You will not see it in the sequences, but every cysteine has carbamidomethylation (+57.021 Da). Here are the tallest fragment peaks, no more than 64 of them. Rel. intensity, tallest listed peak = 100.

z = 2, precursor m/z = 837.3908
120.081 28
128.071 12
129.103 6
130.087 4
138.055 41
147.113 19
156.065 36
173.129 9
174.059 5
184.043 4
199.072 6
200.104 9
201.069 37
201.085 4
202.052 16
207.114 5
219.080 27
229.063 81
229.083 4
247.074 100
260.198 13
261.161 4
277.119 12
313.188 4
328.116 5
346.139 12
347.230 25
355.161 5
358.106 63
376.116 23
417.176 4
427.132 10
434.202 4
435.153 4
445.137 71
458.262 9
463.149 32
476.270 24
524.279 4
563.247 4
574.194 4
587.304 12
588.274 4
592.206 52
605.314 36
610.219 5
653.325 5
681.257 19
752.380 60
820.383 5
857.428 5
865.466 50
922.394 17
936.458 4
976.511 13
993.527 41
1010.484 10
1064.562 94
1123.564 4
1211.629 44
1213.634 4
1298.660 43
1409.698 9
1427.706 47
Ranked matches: {"MN[+0.9840]ESFAQLFEESLK": "75%", "something unlisted": "25%"}
What each peak is: 120.081 immonium F | 129.103 y1-H2O | 130.087 y1-NH3 | 147.113 y1 | 200.104 internal AQ | 219.080 a2 | 229.063 b2-H2O | 247.074 b2 | 260.198 y2 | 261.161 internal LF | 277.119 internal FE | 313.188 internal AQL | 347.230 y3 | 358.106 b3-H2O | 376.116 b3 | 434.202 internal SFAQ | 435.153 a4 | 445.137 b4-H2O | 458.262 y4-H2O | 463.149 b4 | 476.270 y4 | 524.279 y9-NH3(2+) | 587.304 y5-H2O | 592.206 b5-H2O | 605.314 y5 | 610.219 b5 | 681.257 b6 | 752.380 y6 | 865.466 y7 | 922.394 b8 | 976.511 y8-NH3 | 993.527 y8 | 1064.562 y9 | 1211.629 y10 | 1298.660 y11 | 1409.698 y12-H2O | 1427.706 y12

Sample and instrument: Sample details: method: data-dependent acquisition. Protease for the digest: trypsin. Ions fragmented via HCD.